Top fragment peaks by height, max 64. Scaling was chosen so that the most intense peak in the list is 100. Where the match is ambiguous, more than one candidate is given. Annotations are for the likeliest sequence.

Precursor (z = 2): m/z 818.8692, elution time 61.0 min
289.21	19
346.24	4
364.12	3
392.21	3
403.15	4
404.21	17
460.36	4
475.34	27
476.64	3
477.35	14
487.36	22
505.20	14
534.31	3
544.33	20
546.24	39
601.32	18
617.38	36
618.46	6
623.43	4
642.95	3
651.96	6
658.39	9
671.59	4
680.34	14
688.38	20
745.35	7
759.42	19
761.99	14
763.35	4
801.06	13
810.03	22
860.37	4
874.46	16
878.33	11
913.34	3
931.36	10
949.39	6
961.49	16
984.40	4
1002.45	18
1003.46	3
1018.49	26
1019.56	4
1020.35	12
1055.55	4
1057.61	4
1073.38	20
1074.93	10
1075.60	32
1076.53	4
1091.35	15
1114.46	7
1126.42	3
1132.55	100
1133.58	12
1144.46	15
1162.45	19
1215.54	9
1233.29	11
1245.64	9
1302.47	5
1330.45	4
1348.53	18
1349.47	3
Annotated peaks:
* 289.21 = y3
* 404.21 = y4
* 475.34 = y5
* 546.24 = y6
* 617.38 = y7
* 688.38 = y8
* 759.42 = y9
* 874.46 = y10
* 961.49 = y11
* 1018.49 = y12
* 1075.60 = y13
* 1132.55 = y14
* 1245.64 = y15
* 623.43 = y15²⁺
* 651.96 = y16²⁺
* 680.34 = y17²⁺
* 761.99 = y18²⁺
* 392.21 = b5
* 505.20 = b6
* 763.35 = b10
* 878.33 = b11
* 949.39 = b12
* 1020.35 = b13
* 1162.45 = b15
* 1348.53 = b17
* 1057.61 = y13-H2O
* 1114.46 = y14-H2O
* 642.95 = y16-H2O²⁺
* 487.36 = b6-H2O
* 544.33 = b7-H2O
* 601.32 = b8-H2O
* 658.39 = b9-H2O
* 745.35 = b10-H2O
* 860.37 = b11-H2O
* 931.36 = b12-H2O
* 1002.45 = b13-H2O
* 1144.46 = b15-H2O
* 1215.54 = b16-H2O
* 364.12 = a5
* 477.35 = a6
* 534.31 = a7
* 810.03 = p-H2O²⁺
* 618.46 = y7 iso1
* 1019.56 = y12 iso1
* 1076.53 = y13 iso1
* 1133.58 = y14 iso1
* 1349.47 = b17 iso1
Top hit: GGYGGLGGGSDAAAAADGGR
Estimated confidence: 0.99
Modifications: none
Monoisotopic mass: 1635.7237 Da
Precursor error: +0.1 ppm
Matched intensity: 86%

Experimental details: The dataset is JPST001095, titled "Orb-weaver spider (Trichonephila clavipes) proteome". Species sampled: Trichonephila clavipes. Conditions of this sample: material: dragline silk. The protein sample was treated with trypsin for digestion. The mass spectrometer used for acquisition was LTQ Orbitrap. MS2 resolution: low (0.5 m/z tolerance).